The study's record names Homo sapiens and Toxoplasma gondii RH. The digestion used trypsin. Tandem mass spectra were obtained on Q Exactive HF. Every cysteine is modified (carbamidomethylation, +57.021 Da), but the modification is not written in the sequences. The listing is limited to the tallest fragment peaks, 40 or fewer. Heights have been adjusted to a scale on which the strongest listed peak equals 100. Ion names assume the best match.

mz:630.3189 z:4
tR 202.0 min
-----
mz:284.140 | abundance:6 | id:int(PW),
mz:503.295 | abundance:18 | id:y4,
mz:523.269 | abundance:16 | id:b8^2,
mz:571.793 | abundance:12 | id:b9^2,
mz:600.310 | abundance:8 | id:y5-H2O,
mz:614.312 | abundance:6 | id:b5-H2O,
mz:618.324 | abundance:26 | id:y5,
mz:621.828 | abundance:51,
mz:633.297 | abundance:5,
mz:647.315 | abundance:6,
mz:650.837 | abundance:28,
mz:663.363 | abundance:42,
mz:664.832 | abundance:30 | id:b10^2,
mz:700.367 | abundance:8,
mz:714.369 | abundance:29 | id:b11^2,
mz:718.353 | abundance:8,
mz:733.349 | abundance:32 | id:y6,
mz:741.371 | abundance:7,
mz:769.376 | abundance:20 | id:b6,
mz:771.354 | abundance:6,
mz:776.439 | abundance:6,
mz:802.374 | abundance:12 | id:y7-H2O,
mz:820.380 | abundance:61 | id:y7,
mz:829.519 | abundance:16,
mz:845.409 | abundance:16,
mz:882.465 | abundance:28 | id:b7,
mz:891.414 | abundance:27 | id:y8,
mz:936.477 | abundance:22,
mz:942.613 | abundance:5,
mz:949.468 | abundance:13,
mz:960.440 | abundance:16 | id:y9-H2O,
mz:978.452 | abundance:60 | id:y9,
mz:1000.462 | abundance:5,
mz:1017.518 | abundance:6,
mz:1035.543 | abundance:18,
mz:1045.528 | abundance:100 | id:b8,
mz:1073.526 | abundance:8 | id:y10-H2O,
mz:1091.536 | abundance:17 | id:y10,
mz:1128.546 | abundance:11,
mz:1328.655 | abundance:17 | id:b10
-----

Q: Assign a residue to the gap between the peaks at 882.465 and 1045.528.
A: For a gap of 163.063, the match is tyrosine (Y), with residue mass 163.063.

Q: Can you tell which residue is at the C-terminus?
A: Arginine, i.e. R.

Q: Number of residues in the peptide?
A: Length: 21 residues.

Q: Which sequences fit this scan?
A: {"TVFFHHIYPWVLSASDDQTVR": 0.99}

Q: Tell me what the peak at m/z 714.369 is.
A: Peak m/z 714.369 -> b11^2: the first 11 residues (TVFFHHIYPWV), charge 2+.

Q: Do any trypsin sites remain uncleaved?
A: It has none.